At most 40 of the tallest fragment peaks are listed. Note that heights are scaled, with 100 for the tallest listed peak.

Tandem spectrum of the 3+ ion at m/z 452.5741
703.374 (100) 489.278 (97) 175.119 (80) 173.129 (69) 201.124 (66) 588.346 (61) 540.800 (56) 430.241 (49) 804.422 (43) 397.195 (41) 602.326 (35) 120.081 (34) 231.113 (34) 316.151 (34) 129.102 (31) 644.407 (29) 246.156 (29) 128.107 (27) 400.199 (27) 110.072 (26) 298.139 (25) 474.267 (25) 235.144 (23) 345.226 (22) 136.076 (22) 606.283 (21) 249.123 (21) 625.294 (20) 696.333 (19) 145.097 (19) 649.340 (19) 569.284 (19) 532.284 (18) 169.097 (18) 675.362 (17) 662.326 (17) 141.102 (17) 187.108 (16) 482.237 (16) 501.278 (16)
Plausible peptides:
- HYVPASVTAPSAR - almost certain
Mods: none
Formula: C60H94N18O18
Theoretical neutral mass: 1354.6993 Da
Precursor mass error: +0.8 ppm
Matched intensity: 21%
Bonds covered: 6 of 12
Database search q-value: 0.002
Taxon: Frankia alni
Neutral mass: 1354.700 Da
Matched peaks: {"y1": 175.12, "y4": 430.24, "y6": 602.33, "y2": 246.16, "b3": 400.20, "immonium H": 110.07, "immonium Y": 136.08, "y5": 501.28}

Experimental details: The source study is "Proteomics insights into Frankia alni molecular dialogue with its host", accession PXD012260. The sample derives from Frankia alni ACN14a. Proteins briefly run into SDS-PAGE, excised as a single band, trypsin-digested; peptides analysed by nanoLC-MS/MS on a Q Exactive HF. Conditions of this sample: strain: ACN14a. Proteolytic enzyme: trypsin.